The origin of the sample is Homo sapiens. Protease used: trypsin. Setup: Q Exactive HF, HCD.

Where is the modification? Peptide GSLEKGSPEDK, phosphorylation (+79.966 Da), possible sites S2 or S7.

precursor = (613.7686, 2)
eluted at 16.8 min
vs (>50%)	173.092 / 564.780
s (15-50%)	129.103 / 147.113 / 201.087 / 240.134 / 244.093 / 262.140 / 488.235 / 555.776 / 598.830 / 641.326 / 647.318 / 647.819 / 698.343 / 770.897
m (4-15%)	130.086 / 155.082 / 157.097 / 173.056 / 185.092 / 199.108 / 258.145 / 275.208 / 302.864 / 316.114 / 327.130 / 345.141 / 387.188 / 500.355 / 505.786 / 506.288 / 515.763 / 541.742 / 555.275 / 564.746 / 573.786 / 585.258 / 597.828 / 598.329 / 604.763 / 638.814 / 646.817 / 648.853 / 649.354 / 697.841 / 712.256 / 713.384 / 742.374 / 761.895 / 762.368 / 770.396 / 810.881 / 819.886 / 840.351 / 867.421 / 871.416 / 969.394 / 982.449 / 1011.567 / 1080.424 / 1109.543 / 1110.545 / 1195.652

Evidence: y9 2+ at 541.742, y6 at 712.256 and y7 at 840.351. Fits S7. Does not fit S2. The location is S7: GSLEKGS(ph)PEDK.

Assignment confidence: 0.99
Labelled peaks: {"129.103": "y1-H2O", "130.086": "y1-NH3", "147.113": "y1", "240.134": "b3-H2O", "258.145": "b3", "262.140": "y2", "387.188": "b4", "488.235": "y4", "541.742": "y9 2+", "555.275": "b6-NH3", "564.780": "precursor-H3PO4 2+", "585.258": "y10 2+", "604.763": "precursor-H2O 2+", "641.326": "b7-H3PO4", "712.256": "y6", "742.374": "y7-H3PO4", "840.351": "y7", "867.421": "b9-H3PO4", "871.416": "y8-H3PO4", "969.394": "y8", "982.449": "b10-H3PO4", "1080.424": "b10"}